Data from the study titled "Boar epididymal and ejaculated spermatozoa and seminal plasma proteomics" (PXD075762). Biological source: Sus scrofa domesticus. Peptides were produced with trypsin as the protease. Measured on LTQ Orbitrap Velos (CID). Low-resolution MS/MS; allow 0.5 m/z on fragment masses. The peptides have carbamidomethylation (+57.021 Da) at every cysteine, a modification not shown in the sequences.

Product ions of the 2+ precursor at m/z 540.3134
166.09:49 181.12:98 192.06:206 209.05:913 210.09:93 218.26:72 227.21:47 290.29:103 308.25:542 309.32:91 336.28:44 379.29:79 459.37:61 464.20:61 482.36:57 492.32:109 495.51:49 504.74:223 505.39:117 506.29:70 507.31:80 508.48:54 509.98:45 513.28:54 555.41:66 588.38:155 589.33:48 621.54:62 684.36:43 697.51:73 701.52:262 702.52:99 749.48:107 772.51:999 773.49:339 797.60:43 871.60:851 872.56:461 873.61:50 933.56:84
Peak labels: 218.26 y2; 459.37 y4; 588.38 y5; 701.52 y6; 772.51 y7; 871.60 y8; 504.74 y9 2+; 209.05 b2; 308.25 b3; 379.29 b4; 492.32 b5; 621.54 b6; 749.48 b7; 933.56 b9; 684.36 y6-NH3; 290.29 b3-H2O; 181.12 a2; 589.33 y5 isotope; 702.52 y6 isotope; 773.49 y7 isotope; 872.56 y8 isotope
Interpretation: AHVALEQIAK (confident)
Modifications: none; Molecular formula: C48H82N14O14; Monoisotopic mass: 1078.6135 Da; Share of listed intensity explained: 81%; Precursor neutral mass: 1078.612 Da; Order not fixed by the main ion series: none